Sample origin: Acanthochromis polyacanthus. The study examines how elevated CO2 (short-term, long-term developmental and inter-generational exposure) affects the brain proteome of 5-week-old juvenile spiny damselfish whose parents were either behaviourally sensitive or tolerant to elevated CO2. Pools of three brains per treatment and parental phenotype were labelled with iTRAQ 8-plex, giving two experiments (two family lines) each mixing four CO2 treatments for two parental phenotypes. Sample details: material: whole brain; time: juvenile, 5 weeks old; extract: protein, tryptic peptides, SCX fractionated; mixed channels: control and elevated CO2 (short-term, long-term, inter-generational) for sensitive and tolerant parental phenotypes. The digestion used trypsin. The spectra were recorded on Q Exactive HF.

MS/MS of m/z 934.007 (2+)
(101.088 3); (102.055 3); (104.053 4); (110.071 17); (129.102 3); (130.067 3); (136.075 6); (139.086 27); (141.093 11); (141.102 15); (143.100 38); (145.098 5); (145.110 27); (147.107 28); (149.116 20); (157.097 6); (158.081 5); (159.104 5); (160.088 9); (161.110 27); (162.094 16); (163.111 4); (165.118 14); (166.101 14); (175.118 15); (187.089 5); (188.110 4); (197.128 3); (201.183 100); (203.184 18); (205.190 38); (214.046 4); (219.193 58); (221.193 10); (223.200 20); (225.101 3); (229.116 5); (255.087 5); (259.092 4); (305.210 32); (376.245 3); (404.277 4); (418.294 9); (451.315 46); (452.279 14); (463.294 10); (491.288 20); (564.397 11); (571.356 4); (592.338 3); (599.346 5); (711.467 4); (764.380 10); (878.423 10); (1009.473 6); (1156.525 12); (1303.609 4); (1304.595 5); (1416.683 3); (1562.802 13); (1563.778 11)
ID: [iTRAQ8plex]-WTGDNMFFIK[iTRAQ8plex]
Chance of being right: 99%
Lower-ranked matches: none
Modified residues: an iTRAQ 8-plex tag on the N-terminus and an iTRAQ 8-plex tag on K10 | Calculated monoisotopic mass: 1865.9960 Da | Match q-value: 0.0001 | Observed mass: 1865.999 Da
Ions assigned:
imm M 104.05
tag ion 305.21
y1 451.32
a1 463.29
b1 491.29
y2 564.40
b2 592.34
y3 711.47
b4 764.38
b5 878.42
b6 1009.47
b7 1156.53
b8 1303.61
b9 1416.68